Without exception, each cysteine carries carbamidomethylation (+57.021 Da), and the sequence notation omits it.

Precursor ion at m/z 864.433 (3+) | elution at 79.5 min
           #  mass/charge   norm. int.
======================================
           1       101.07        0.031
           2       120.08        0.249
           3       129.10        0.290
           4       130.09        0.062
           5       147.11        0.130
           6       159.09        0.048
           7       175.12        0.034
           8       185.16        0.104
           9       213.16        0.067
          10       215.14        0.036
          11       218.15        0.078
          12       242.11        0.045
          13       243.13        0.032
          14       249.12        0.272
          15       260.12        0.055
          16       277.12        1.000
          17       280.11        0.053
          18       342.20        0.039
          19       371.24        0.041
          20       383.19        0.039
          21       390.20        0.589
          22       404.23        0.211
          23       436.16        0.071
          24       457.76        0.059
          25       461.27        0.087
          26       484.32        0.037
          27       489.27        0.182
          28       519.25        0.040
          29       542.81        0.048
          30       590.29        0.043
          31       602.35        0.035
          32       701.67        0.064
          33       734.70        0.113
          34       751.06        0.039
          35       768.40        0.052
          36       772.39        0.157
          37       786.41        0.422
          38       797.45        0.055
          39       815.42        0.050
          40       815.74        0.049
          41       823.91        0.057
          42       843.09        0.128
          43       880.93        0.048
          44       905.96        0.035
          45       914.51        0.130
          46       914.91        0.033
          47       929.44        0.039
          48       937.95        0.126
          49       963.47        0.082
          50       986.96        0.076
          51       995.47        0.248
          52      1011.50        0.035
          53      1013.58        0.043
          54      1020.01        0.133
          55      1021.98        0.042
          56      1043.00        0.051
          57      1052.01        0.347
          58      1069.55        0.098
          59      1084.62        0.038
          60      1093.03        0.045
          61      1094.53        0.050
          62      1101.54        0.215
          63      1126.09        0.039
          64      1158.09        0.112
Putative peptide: FEIVLDNNGKDM[+15.9949]DAVKPVADWAK (almost certain, 99%)
Mods: oxidation on M12
Formula: C115H179N29O37S
Calculated monoisotopic mass: 2590.2737 Da
Matched intensity: 90%
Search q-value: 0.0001
Order not shown by the fragments: F1-E2, G9-D13, P17-V18
Annotated peaks: 277.12 (b2); 390.20 (b3); 786.41 (y7); 1052.01 (y19²⁺); 129.10 (y1-H2O); 249.12 (a2); 120.08 (imm F); 995.47 (y18²⁺); 1101.54 (y20²⁺); 404.23 (y3); 489.27 (b4); 772.39 (y21³⁺); 1020.01 (y19-CH4SO²⁺); 914.51 (y8); 147.11 (y1); 843.09 (p-CH4SO³⁺); 937.95 (y17²⁺); 734.70 (y20³⁺); 1158.09 (y21²⁺); 185.16 (int(IV-CO)); 1069.55 (y20-CH4SO²⁺); 461.27 (a4); 963.47 (y18-CH4SO²⁺); 218.15 (y2); 986.96 (y18-NH3²⁺); 213.16 (int(IV)); 130.09 (y1-NH3); 457.76 (y8²⁺); 823.91 (y15²⁺); 768.40 (y7-H2O); 1043.00 (y19-H2O²⁺); 1094.53 (b20²⁺); 880.93 (y16²⁺); 542.81 (y10²⁺); 159.09 (imm W); 1093.03 (y20-NH3²⁺); 590.29 (y5); 1013.58 (y9); 519.25 (y4); 383.19 (int(PVAD)); 929.44 (y17-NH3²⁺); 342.20 (int(EIV)); 1126.09 (y21-CH4SO²⁺); 1084.62 (y10); 215.14 (int(EI-CO)); 602.35 (b5); 905.96 (y17-CH4SO²⁺); 243.13 (int(EI))

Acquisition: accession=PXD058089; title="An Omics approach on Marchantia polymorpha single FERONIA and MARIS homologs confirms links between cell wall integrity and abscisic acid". Sample origin: Marchantia polymorpha. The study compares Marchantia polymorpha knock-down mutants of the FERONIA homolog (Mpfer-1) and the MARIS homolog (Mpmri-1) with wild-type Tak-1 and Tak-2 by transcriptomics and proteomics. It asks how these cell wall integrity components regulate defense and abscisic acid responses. Sample conditions: run type: fraction series; material: thallus with rhizoids; pooled conditions: Tak-1, Tak-2, Mpfer-1, Mpmri-1; extract: strong cation exchange fractionation; fraction: SCX fraction 7. The proteins underwent trypsin digestion. Acquisition: HCD on Q Exactive Plus.